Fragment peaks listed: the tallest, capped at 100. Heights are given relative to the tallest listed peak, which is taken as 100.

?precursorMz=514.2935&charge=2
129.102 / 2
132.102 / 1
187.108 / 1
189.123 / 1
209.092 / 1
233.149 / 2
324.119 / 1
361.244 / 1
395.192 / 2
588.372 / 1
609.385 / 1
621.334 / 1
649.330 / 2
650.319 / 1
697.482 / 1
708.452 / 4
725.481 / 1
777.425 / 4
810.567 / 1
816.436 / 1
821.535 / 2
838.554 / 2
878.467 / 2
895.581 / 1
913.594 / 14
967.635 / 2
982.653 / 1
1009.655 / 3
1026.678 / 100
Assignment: QPDVNLKTL - 90%
Modified residues: none
Chemical formula: C45H78N12O15
Theoretical neutral mass: 1026.5710 Da
Mass error: +1.4 ppm
Explained intensity: 11%
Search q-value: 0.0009
Taxon: Homo sapiens
Measured neutral mass: 1026.572 Da
Order not fixed by the main ion series: Q1-V4, N5-L6
Ion assignments: b7-H2O at 777.425, b8-H2O at 878.467, y2 at 233.149, b6-H2O at 649.330, b6-NH3 at 650.319, b2-NH3 at 209.092, y5 at 588.372, y1 at 132.102, b3-NH3 at 324.119, y3 at 361.244

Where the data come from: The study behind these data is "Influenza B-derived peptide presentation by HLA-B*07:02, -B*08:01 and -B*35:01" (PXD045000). The sample under study is from Homo sapiens. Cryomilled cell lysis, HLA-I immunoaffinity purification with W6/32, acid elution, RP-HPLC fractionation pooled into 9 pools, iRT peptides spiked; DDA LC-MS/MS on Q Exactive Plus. No enzymatic digestion preceded the measurement of these peptides.